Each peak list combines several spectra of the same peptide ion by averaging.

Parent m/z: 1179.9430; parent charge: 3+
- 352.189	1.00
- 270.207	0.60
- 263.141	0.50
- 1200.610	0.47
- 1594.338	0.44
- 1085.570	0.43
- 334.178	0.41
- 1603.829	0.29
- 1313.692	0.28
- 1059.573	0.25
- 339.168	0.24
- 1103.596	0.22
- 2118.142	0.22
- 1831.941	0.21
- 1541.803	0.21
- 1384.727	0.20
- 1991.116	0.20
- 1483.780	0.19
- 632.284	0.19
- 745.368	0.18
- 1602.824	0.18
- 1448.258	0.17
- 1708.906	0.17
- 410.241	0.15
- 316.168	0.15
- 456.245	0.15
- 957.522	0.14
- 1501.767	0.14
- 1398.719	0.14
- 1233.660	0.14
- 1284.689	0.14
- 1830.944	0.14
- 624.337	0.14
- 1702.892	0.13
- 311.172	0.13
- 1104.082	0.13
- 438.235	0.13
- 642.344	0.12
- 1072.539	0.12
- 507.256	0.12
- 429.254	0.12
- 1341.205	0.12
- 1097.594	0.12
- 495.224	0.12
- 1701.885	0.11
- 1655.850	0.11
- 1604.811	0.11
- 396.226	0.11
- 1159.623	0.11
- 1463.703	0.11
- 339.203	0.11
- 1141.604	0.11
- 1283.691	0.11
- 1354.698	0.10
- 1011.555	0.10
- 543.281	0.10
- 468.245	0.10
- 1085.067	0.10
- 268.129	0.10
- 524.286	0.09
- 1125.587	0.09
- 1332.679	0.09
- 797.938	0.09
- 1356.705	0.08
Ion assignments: 495.224: y4 | 632.284: y5 | 745.368: y6 | 957.522: y8 | 1200.610: y11 | 1313.692: y12 | 1384.727: y13 | 797.938: y15²⁺ | 1011.555: y19²⁺ | 1103.596: y21²⁺ | 1233.660: y23²⁺ | 1541.803: y29²⁺ | 456.245: b5 | 543.281: b6 | 642.344: b7 | 1332.679: b13 | 1125.587: y10-H2O | 268.129: b3-H2O | 339.168: b4-H2O | 438.235: b5-H2O | 624.337: b7-H2O | 410.241: internal PALQ | 1104.082: y21²⁺ iso1
Peptide: EVGAVSVVDN[+0.9840]TFLSPALQN[+0.9840]PLALGADLVLHSC[+57.0215]TK
Confidence: 0.90
Also possible: -
Modified residues: deamidation on N10, deamidation on N19 and carbamidomethylation on C32
Formula: C156H253N39O52S
Monoisotopic mass: 3536.8073 Da
Intensity explained: 31%

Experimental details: Derived from Escherichia coli. Dissociation method: HCD.